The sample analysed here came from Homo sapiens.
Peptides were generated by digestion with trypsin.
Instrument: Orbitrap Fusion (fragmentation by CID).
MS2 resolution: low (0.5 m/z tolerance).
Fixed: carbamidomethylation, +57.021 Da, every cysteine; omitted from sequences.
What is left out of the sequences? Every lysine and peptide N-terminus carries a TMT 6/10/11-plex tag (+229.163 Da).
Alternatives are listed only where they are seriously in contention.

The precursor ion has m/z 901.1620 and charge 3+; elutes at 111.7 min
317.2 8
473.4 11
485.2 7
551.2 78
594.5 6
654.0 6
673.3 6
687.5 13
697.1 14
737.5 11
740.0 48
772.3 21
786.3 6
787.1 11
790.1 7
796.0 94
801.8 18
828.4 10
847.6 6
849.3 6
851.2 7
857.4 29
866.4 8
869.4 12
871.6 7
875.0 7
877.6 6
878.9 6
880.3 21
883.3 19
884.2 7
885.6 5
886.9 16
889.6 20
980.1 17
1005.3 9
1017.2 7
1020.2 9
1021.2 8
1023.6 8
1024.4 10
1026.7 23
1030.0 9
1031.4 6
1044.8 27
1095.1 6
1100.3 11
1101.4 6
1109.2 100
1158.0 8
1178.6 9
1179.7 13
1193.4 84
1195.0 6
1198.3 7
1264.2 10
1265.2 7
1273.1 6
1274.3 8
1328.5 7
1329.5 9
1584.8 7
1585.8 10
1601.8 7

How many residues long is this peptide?
Number of residues: 18.

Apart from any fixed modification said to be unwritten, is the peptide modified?
No, none to report.

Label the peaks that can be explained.
1109.2 (b13²⁺); 796.0 (b15³⁺); 1193.4 (b15²⁺); 551.2 (b6²⁺ or y8²⁺); 740.0 (b13³⁺); 857.4 (b17³⁺); 1044.8 (b12²⁺); 772.3 (b14³⁺); 801.8 (b10²⁺ or y12²⁺); 980.1 (b11²⁺); 697.1 (b12³⁺); 687.5 (b8²⁺); 828.4 (b16³⁺); 1158.0 (b14²⁺); 317.2 (y3); 485.2 (y5); 594.5 (b7²⁺); 885.6 (y14-H2O²⁺)

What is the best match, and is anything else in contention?
VVEKADSWVEKEEPAPSN (prob. 0.99)

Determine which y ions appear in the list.
y3 and y5.

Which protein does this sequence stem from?
Cell cycle and apoptosis regulator protein 2 (CCAR2, Q8N163), residues 906 to 923.